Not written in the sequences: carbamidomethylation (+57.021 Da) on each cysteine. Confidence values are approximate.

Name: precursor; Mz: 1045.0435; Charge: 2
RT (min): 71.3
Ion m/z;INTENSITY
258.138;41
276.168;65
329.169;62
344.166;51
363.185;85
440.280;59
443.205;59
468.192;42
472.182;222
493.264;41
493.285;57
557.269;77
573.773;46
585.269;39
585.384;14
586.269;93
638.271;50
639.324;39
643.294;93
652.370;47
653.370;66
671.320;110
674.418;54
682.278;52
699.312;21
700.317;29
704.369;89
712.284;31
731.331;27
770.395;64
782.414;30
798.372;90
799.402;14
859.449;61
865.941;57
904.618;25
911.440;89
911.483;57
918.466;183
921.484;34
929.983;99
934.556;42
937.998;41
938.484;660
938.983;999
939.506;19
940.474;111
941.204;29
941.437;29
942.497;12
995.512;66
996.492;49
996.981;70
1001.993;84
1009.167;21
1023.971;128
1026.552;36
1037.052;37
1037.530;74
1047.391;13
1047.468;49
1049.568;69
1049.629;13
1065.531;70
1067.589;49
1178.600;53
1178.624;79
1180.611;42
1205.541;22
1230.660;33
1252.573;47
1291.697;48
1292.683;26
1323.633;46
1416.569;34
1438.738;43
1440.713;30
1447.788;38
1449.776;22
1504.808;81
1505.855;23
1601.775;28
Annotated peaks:
652.370: y5
918.466: y7 +HE
1065.531: y8 +F
1178.624: y9 +L
1291.697: y10 +I
1447.788: y12 +GV
1504.808: y13 +G
937.998: y16^2+ +PCI
995.512: y17^2+ +N(+0.98)
472.182: b4
585.269: b5 +I
699.312: b7 +GG
798.372: b8 +V
911.483: b9 +I
682.278: b7-NH3
671.320: a7
Peptide candidates: {"VN(+0.98)PCIGGVILFHETLYQK": 0.85, "another sequence or form": 0.15}
PTMs: deamidation on N2 | Elemental formula: C96H149N23O27S | Monoisotopic mass: 2088.0714 Da | Share of listed intensity explained: 21% | Bond coverage: 11 of 17 | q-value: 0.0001 | Source protein: Fructose-bisphosphate aldolase A (ALDOA, P04075) | Residues: 70-87 | Species: Homo sapiens | Neutral mass: 2088.072 Da

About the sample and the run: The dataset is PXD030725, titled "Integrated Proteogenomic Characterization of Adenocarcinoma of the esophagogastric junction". Sample organism: Homo sapiens. Recorded for this sample: material: esophagogastric junction tissue. The protease here was trypsin. Instrument | autoflex.